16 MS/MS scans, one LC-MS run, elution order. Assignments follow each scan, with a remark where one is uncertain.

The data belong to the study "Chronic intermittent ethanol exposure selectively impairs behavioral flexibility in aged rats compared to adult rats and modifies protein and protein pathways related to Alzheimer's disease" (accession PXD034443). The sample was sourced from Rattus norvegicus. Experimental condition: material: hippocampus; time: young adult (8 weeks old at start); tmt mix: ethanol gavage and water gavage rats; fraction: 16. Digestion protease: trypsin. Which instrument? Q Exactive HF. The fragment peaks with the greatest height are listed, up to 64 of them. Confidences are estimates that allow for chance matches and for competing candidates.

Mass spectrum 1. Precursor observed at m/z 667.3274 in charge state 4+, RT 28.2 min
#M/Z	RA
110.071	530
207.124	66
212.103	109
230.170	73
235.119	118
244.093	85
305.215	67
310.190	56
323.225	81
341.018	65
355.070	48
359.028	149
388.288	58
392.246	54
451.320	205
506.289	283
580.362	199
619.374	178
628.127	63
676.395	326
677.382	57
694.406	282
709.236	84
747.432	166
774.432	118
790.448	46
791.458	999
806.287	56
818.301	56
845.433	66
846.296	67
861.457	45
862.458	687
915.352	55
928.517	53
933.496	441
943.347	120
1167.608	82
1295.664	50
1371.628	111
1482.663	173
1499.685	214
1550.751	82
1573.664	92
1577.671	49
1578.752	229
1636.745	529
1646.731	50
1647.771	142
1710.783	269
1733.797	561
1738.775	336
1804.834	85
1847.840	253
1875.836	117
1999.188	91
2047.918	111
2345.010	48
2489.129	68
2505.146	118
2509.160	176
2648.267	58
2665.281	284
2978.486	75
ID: (tmtpro)-SNLGADAPHQN(-nh3)GEC(cam)HPNEK(tmtpro)
Conf.: 70%
Alternative assignments: none found
What each peak is: 110.071 imm(H), 207.124 internal PH-CO, 212.103 internal PN, 235.119 internal PH, 244.093 internal NE, 305.215 cleaved tag, 392.246 b1, 451.320 y1, 506.289 b2, 580.362 y2, 619.374 b3, 676.395 b4, 677.382 y3-NH3, 694.406 y3, 747.432 b5, 774.432 y4-NH3, 791.458 y4, 845.433 b6-NH3, 862.458 b6, 928.517 y5, 933.496 b7, 1167.608 b9, 1295.664 b10, 1371.628 y9, 1482.663 y10-NH3, 1499.685 y10, 1550.751 a13, 1578.752 b13, 1636.745 y11, 1710.783 a14, 1733.797 y12, 1738.775 b14, 1804.834 y13, 1847.840 a15, 1875.836 b15, 2047.918 y16

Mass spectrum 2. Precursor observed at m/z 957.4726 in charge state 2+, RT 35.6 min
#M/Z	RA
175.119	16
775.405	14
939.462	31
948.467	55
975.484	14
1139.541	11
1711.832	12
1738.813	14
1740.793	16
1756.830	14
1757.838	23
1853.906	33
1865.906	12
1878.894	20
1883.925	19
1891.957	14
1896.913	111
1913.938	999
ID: (tmtpro)-HQAFEAELSANQSR plus a sodium ion in place of a proton (+21.982 Da), site not determined
Conf.: 40%
Alternative assignments: none found
What each peak is: 175.119 y1, 775.405 y7, 939.462 b5, 948.467 precursor-H2O++, 975.484 y9, 1139.541 b7, 1913.938 precursor

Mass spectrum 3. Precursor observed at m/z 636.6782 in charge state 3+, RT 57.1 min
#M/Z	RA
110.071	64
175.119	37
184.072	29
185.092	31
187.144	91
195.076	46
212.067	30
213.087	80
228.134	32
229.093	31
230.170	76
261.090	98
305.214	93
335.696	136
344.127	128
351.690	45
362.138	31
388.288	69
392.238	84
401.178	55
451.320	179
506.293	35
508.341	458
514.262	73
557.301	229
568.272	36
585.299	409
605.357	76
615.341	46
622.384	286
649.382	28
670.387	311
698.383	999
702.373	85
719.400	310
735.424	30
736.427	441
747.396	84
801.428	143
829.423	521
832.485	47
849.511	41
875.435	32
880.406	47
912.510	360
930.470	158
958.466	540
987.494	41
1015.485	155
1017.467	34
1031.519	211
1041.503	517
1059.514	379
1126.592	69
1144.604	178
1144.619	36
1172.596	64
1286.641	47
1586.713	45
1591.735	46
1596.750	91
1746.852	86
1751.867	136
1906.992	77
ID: RDEIAIMETINNGK(tmtpro)
Conf.: 99%
Alternative assignments: none found
Backbone bonds with an ion: 11 of 13 | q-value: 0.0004 | Organism: Rattus norvegicus
What each peak is: 228.134 internal IN, 229.093 internal NN, 261.090 internal ME, 305.214 cleaved tag, 344.127 internal MET-H2O, 362.138 internal MET, 401.178 b3, 451.320 y1, 508.341 y2, 514.262 b4, 557.301 a5, 568.272 b5-NH3, 585.299 b5, 605.357 y3-NH3, 622.384 y3, 670.387 a6, 698.383 b6, 719.400 y4-NH3, 736.427 y4, 801.428 a7, 829.423 b7, 832.485 y5-NH3, 849.511 y5, 930.470 a8, 958.466 b8, 1031.519 a9, 1041.503 b9-H2O, 1059.514 b9, 1144.604 a10, 1172.596 b10, 1286.641 b11

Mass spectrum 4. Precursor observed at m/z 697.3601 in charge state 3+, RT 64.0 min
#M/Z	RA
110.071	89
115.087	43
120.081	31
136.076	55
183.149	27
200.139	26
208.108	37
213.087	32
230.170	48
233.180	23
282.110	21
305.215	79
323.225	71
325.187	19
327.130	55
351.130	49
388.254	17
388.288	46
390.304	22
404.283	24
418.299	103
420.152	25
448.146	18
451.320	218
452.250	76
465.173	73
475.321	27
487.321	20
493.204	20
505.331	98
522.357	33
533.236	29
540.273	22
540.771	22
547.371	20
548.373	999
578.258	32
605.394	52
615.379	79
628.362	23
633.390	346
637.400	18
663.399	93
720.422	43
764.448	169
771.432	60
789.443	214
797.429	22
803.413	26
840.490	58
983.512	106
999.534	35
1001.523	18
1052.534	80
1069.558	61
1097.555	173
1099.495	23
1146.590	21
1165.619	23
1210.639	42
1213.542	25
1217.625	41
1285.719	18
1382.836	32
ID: (tmtpro)-LSQSS(ph)PDNITDPK(tmtpro)
Conf.: 98%
Alternative assignments: none found
Backbone bonds with an ion: 10 of 12 | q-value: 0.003 | Organism: Rattus norvegicus
What each peak is: 213.087 internal PD, 305.215 cleaved tag, 327.130 internal PDN, 390.304 a1, 418.299 b1, 451.320 y1, 487.321 b2-H2O, 505.331 b2, 548.373 y2, 605.394 a3, 615.379 b3-H2O, 633.390 b3, 663.399 y3, 720.422 b4, 764.448 y4, 789.443 b5-H3PO4, 1001.523 b7-H3PO4, 1099.495 b7, 1213.542 b8

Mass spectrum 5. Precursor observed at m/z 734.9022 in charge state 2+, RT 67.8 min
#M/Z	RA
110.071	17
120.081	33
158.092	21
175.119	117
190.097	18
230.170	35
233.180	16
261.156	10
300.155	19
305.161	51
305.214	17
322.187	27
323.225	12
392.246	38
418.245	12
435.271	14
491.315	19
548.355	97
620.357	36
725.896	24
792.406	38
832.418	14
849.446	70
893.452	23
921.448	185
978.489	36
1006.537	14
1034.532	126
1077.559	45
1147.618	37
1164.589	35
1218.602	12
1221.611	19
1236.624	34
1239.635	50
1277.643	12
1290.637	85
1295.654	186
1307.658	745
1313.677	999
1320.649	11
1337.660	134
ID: (tmtpro)-SVEDGELIFR
Conf.: 99%
Alternative assignments: none found
Backbone bonds with an ion: 8 of 9 | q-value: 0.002 | Organism: Rattus norvegicus
What each peak is: 120.081 imm(F), 158.092 y1-NH3, 175.119 y1, 300.155 internal GEL, 305.161 y2-NH3, 305.214 cleaved tag, 322.187 y2, 392.246 b1, 418.245 y3-NH3, 435.271 y3, 491.315 b2, 548.355 y4, 620.357 b3, 725.896 precursor-H2O++, 792.406 b5, 832.418 y7-NH3, 849.446 y7, 893.452 a6, 921.448 b6, 978.489 y8, 1006.537 a7, 1034.532 b7, 1077.559 y9, 1147.618 b8

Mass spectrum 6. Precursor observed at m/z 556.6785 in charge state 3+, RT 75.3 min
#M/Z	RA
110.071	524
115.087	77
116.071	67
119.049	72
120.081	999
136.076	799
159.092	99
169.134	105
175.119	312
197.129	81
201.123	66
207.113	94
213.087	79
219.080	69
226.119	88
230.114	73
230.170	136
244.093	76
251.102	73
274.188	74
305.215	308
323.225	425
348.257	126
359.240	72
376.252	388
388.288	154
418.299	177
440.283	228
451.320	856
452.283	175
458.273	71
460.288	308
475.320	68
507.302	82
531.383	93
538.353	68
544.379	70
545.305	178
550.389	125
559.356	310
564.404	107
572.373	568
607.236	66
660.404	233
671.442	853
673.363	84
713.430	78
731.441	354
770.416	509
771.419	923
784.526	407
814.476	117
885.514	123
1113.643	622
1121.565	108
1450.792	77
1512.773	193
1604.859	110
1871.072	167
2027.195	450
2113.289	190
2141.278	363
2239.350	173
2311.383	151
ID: (tmtpro)-APVVLIPQSPVSR via the M+1 peak
Conf.: 99%
Alternative assignments: none found
Backbone bonds with an ion: 9 of 12 | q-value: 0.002
What each peak is: 175.119 y1, 305.215 cleaved tag, 348.257 a1, 376.252 b1, 458.273 y4, 544.379 a3, 545.305 y5, 572.373 b3, 671.442 b4, 673.363 y6, 770.416 y7, 771.419 y7 isotope, 784.526 b5

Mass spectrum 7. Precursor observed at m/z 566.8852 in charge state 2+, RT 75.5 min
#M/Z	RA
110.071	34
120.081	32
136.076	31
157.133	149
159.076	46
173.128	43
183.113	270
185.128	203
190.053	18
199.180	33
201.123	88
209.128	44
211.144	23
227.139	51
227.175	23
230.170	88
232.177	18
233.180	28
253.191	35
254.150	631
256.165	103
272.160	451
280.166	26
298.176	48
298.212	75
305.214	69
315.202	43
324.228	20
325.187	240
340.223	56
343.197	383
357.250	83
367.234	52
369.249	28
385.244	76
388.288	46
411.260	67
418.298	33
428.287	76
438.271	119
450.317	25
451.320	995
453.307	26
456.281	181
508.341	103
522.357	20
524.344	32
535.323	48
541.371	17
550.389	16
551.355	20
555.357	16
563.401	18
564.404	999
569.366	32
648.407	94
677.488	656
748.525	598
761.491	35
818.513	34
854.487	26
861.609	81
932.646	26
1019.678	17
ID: ISALALLK(tmtpro)
Conf.: 99%
Alternative assignments: none found
Backbone bonds with an ion: 7 of 7 | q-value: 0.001 | Organism: Rattus norvegicus
What each peak is: 157.133 internal AL-CO, 159.076 internal SA, 173.128 a2, 183.113 b2-H2O, 185.128 internal AL, 199.180 internal LL-CO, 201.123 b2, 227.175 internal LL, 254.150 b3-H2O, 256.165 internal ALA, 272.160 b3, 298.212 internal LAL, 305.214 cleaved tag, 343.197 internal SALA, 357.250 a4, 367.234 b4-H2O, 369.249 internal ALAL, 385.244 b4, 428.287 a5, 438.271 b5-H2O, 451.320 y1, 456.281 b5, 541.371 a6, 551.355 b6-H2O, 564.404 y2, 569.366 b6, 677.488 y3, 748.525 y4, 861.609 y5, 932.646 y6, 1019.678 y7

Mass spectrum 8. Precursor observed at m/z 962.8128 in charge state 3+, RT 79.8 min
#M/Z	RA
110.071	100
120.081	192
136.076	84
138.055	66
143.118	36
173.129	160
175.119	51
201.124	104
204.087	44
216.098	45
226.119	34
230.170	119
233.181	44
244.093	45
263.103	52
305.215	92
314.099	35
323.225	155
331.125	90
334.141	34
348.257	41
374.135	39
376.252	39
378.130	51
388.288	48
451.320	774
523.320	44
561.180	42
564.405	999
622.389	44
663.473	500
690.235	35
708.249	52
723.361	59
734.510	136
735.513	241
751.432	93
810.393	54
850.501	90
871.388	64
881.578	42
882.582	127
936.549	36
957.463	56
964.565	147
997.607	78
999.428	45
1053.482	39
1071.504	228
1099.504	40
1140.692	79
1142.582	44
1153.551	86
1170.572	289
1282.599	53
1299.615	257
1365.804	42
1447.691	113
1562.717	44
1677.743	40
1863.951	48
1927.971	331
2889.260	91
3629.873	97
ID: SIVNNGHSFNVEFDDSQDFAVLK(tmtpro)
Conf.: 90%
Alternative assignments: none found
Backbone bonds with an ion: 6 of 22 | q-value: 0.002 | Organism: Rattus norvegicus
What each peak is: 110.071 imm(H), 120.081 imm(F), 173.129 a2, 201.124 b2, 216.098 internal SQ, 244.093 internal QD, 263.103 internal FD, 305.215 cleaved tag, 331.125 internal DSQ, 334.141 internal DFA, 378.130 internal FDD, 451.320 y1, 564.405 y2, 663.473 y3, 734.510 y4, 881.578 y5, 1053.482 b10-NH3

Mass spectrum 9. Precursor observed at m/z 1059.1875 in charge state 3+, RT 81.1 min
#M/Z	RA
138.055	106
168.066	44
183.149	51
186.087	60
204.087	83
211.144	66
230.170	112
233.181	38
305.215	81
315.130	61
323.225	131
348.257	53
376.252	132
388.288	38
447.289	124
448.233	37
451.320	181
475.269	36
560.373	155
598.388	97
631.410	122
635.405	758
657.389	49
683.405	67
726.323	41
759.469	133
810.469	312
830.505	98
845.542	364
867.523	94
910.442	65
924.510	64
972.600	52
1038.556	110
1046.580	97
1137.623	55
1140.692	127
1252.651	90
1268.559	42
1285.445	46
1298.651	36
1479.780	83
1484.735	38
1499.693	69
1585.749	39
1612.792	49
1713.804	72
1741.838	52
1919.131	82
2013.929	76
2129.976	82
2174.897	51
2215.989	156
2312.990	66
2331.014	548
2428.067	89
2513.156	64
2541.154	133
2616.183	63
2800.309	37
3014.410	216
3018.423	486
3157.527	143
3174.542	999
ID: (tmtpro)-AALAQATDC(cam)EVEQWNSDDPIPSK(tmtpro) with a sodium ion in place of a proton (+21.982 Da) (unlocalised)
Conf.: 90%
Alternative assignments: none found
Organism: Rattus norvegicus
What each peak is: 183.149 internal PI-CO, 211.144 internal PI, 305.215 cleaved tag, 348.257 a1, 376.252 b1, 447.289 b2, 451.320 y1, 560.373 b3, 631.410 b4, 635.405 y3, 759.469 b5, 830.505 b6, 845.542 y5, 1046.580 b8, 1585.749 b12, 1713.804 b13, 1741.838 y12, 2013.929 b15, 2129.976 y15, 2215.989 b17, 2312.990 b18-H2O, 2331.014 b18, 2428.067 b19, 2513.156 a20, 2541.154 b20, 2616.183 y20, 2800.309 y22

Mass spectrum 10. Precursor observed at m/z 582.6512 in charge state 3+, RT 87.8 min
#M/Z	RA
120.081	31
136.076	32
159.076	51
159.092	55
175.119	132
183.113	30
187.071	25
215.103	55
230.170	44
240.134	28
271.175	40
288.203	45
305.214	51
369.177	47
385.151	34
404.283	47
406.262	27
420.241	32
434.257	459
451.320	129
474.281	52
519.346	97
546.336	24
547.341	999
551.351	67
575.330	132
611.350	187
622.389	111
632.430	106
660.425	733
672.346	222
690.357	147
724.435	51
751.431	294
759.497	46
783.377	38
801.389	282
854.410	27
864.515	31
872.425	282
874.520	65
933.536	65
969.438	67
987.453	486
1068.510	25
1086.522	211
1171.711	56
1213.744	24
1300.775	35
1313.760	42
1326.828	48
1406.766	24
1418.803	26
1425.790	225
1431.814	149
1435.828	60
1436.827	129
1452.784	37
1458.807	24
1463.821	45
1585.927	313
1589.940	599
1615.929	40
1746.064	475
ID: (tmtpro)-ELIVDAE(-h2o)DTWIR
Conf.: 80%
Alternative assignments: (tmtpro)-ELIVDAED(-h2o)TWIR (prob. 10%)
Too few site-determining ions to place the modification firmly.
Organism: Rattus norvegicus
What each peak is, taking the likeliest candidate: 159.076 internal DA-CO, 159.092 imm(W), 175.119 y1, 187.071 internal DA, 215.103 internal VD, 271.175 y2-NH3, 288.203 y2, 305.214 cleaved tag, 406.262 a1, 434.257 b1, 474.281 y3, 519.346 a2, 547.341 b2, 575.330 y4, 632.430 a3, 660.425 b3, 672.346 y5-H2O, 690.357 y5, 759.497 b4, 783.377 y6-H2O, 801.389 y6, 854.410 y7-H2O, 872.425 y7, 874.520 b5, 969.438 y8-H2O, 987.453 y8, 1068.510 y9-H2O, 1086.522 y9

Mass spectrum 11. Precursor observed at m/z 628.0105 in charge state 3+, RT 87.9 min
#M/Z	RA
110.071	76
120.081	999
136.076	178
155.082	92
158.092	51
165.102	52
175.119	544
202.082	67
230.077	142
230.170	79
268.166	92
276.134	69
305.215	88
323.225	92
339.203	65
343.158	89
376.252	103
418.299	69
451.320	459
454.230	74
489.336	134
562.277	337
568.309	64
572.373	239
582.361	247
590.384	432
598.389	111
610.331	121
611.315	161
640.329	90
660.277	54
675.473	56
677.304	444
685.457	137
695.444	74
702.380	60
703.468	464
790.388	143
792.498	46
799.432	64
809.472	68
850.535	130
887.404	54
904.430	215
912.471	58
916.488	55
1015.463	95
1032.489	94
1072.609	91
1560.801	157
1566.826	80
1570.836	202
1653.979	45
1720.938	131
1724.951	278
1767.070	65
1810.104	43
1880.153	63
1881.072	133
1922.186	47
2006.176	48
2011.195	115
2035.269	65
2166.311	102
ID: (tmtpro)-ALTLFQNIN(deam)NC(cam)LR
Conf.: 98%
Alternative assignments: none found
Backbone bonds with an ion: 10 of 12 | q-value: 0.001
What each peak is: 120.081 imm(F), 158.092 y1-NH3, 175.119 y1, 202.082 internal N(deam)N-CO, 230.077 internal N(deam)N, 276.134 internal FQ, 305.215 cleaved tag, 376.252 b1, 489.336 b2, 562.277 y4, 572.373 b3-H2O, 590.384 b3, 660.277 y5-NH3, 675.473 a4, 677.304 y5, 685.457 b4-H2O, 703.468 b4, 790.388 y6, 850.535 b5, 887.404 y7-NH3, 904.430 y7, 1015.463 y8-NH3, 1032.489 y8

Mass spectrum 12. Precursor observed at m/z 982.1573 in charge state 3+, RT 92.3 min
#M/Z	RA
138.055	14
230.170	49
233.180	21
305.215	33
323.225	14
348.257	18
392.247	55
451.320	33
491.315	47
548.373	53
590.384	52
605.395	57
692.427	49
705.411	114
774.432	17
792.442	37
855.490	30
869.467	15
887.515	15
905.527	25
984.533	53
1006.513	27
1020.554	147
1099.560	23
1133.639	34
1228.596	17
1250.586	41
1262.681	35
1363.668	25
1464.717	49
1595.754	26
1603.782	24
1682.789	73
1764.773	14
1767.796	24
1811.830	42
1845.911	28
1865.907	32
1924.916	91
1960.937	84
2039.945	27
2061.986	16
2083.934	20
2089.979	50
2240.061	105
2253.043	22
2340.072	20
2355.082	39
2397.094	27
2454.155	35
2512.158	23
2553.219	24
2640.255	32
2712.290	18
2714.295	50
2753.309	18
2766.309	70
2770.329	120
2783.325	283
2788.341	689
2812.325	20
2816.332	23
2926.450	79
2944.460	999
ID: (tmtpro)-SVVDSLDIESMTIEDEYSGPK(tmtpro) with a sodium ion in place of a proton (+21.982 Da) (unlocalised)
Conf.: 90%
Alternative assignments: none found
What each peak is: 305.215 cleaved tag, 392.247 b1, 451.320 y1, 491.315 b2, 548.373 y2, 590.384 b3, 605.395 y3, 692.427 y4, 705.411 b4, 774.432 b5-H2O, 792.442 b5, 855.490 y5, 887.515 b6-H2O, 905.527 b6, 984.533 y6, 1020.554 b7, 1099.560 y7, 1133.639 b8, 1250.586 y8, 1262.681 b9, 1363.668 y9, 1464.717 y10, 1595.754 y11, 1682.789 y12, 1811.830 y13, 1845.911 b14, 1924.916 y14, 1960.937 b15, 2039.945 y15, 2061.986 a16, 2089.979 b16, 2240.061 y17, 2253.043 b17, 2340.072 b18, 2355.082 y18, 2397.094 b19, 2454.155 y19, 2553.219 y20, 2944.460 precursor

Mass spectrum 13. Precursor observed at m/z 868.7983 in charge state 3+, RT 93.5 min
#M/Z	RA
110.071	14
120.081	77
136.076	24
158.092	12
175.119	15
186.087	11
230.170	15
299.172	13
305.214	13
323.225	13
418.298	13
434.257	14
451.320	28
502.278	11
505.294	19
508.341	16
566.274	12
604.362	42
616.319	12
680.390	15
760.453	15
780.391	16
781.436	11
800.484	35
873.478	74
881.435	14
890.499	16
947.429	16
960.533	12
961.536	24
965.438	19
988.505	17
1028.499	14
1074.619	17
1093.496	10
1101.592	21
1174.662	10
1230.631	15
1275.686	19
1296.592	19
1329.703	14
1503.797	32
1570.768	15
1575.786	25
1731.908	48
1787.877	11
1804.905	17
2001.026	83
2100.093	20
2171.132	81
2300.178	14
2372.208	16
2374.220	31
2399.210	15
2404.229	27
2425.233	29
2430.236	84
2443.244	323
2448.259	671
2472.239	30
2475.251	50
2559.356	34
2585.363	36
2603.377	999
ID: (tmtpro)-EAVPVPVQEVEIDATTALSGPR and a sodium ion in place of a proton (+21.982 Da), position not fixed by the fragments
Conf.: 40%
Alternative assignments: none found
What each peak is: 158.092 y1-NH3, 175.119 y1, 305.214 cleaved tag, 434.257 b1, 505.294 b2, 604.362 b3, 800.484 b5, 873.478 y9, 988.505 y10, 1101.592 y11, 1230.631 y12, 1275.686 b9, 1329.703 y13, 1503.797 b11, 1731.908 b13, 1787.877 y17-NH3, 1804.905 y17, 2001.026 y19, 2100.093 y20, 2171.132 y21

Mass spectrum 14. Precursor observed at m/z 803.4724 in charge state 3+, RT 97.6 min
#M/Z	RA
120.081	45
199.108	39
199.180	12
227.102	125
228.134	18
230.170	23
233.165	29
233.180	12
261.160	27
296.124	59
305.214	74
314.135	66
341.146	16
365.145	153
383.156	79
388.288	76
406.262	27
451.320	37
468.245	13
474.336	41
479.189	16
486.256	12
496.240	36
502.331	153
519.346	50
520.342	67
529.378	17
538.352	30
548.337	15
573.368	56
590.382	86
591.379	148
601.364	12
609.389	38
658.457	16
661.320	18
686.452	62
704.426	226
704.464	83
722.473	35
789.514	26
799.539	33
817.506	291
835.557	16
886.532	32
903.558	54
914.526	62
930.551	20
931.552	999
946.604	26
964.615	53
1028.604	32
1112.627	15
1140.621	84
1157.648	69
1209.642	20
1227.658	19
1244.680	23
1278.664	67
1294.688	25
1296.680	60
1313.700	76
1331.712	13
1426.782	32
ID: unknown

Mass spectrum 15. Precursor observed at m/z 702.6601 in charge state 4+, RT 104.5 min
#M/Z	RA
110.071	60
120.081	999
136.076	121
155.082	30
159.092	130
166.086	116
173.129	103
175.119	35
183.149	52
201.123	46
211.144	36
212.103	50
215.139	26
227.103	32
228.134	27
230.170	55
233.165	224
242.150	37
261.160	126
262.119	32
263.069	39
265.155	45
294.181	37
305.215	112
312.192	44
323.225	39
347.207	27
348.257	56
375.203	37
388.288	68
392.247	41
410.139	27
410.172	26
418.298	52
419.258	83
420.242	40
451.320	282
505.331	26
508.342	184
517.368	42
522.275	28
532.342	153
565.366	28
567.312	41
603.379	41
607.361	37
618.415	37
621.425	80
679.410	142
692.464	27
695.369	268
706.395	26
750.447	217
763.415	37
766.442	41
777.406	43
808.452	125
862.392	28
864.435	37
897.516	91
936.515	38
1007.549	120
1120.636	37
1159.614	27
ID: (tmtpro)-DFQLQALPLTLLSGN(deam)AQALGK(tmtpro)
Conf.: 75%
Alternative assignments: (tmtpro)-DFQLQALPLTLLSGNAQ(deam)ALGK(tmtpro) (prob. 15%)
What each peak is, taking the likeliest candidate: 120.081 imm(F), 173.129 internal LS-CO, 183.149 internal LP-CO, 201.123 internal LS, 211.144 internal LP, 215.139 internal LT, 242.150 internal QL, 294.181 internal PLT-H2O, 305.215 cleaved tag, 312.192 internal PLT, 392.247 a1, 420.242 b1, 451.320 y1, 508.342 y2, 567.312 b2, 621.425 y3, 692.464 y4, 695.369 b3, 808.452 b4, 936.515 b5, 1007.549 b6, 1120.636 b7

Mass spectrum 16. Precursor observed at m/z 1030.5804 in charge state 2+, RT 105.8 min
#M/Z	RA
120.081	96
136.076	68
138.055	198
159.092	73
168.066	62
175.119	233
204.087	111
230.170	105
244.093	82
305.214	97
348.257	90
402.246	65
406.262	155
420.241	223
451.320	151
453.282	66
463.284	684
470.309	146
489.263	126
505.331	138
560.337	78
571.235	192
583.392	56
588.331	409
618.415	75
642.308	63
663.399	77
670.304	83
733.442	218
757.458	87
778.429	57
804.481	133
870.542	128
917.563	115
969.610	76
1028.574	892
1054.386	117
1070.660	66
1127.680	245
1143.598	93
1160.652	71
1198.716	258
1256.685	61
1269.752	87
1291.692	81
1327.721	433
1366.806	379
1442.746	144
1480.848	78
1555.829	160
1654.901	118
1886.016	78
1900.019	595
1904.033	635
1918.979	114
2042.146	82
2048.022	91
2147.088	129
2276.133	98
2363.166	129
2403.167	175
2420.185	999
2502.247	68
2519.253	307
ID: (tmtpro)-TVLDAIDQMWLPVVR
Conf.: 99%
Alternative assignments: none found
Backbone bonds with an ion: 12 of 14 | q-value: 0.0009 | Organism: Rattus norvegicus
What each peak is: 159.092 imm(W), 175.119 y1, 305.214 cleaved tag, 406.262 b1, 453.282 y4-NH3, 470.309 y4, 505.331 b2, 583.392 y5, 618.415 b3, 733.442 b4, 804.481 b5, 917.563 b6, 1028.574 y8, 1143.598 y9, 1160.652 b8, 1256.685 y10, 1291.692 b9, 1327.721 y11, 1442.746 y12, 1555.829 y13, 1654.901 y14